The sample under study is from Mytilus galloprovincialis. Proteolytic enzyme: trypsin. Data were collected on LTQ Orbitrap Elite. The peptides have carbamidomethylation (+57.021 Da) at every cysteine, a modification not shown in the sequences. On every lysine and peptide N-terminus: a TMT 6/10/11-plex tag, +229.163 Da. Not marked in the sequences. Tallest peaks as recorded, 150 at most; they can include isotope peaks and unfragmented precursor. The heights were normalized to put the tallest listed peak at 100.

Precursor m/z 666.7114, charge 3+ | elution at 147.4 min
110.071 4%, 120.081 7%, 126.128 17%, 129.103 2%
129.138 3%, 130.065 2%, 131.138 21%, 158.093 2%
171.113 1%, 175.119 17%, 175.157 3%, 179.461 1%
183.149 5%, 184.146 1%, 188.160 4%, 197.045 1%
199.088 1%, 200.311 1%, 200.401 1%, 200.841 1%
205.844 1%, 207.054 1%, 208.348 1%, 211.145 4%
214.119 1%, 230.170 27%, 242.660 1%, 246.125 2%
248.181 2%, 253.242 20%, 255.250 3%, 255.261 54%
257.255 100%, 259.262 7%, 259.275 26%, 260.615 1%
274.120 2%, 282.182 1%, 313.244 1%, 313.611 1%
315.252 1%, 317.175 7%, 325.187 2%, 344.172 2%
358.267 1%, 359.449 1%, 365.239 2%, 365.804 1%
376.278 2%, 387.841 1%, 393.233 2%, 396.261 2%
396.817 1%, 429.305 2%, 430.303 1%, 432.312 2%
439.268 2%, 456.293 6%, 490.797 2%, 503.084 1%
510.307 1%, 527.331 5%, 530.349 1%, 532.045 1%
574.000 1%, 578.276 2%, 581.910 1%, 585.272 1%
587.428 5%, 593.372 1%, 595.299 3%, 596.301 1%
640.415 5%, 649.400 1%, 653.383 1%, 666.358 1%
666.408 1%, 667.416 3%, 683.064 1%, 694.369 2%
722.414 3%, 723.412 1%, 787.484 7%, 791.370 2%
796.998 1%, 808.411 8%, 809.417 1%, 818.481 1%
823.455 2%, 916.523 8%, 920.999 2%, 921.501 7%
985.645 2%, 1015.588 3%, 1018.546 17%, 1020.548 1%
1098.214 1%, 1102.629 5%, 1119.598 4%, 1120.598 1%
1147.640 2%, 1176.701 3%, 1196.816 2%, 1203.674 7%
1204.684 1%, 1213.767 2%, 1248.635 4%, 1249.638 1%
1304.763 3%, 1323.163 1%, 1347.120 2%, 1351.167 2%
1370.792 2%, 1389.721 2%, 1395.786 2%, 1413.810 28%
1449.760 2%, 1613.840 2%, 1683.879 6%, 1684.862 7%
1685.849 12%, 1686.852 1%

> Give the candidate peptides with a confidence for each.
* YKETPINVFSWR [confident, 99%]

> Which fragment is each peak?
y1 (175.119); y4 (595.299); y5 (694.369); y6 (808.411); y7 (921.501); y8 (1018.546); y9 (1119.598); y10 (1248.635); b1 (393.233); b4^2+ (490.797); b7 (1304.763); y1-17 (158.093); y2-17 (344.172); y4-17 (578.276); a1 (365.239); F immonium (120.081); whole tag (230.170); tag reporter (126.128); tag reporter (129.138); tag reporter (131.138); y4 M+1 (596.301); y6 M+1 (809.417); y9 M+1 (1120.598); y10 M+1 (1249.638)

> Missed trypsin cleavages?
1: after K2.

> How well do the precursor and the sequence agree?
Since the calculated m/z is 666.7120, the error works out to -0.8 ppm.

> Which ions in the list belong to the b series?
b1, b4 and b7.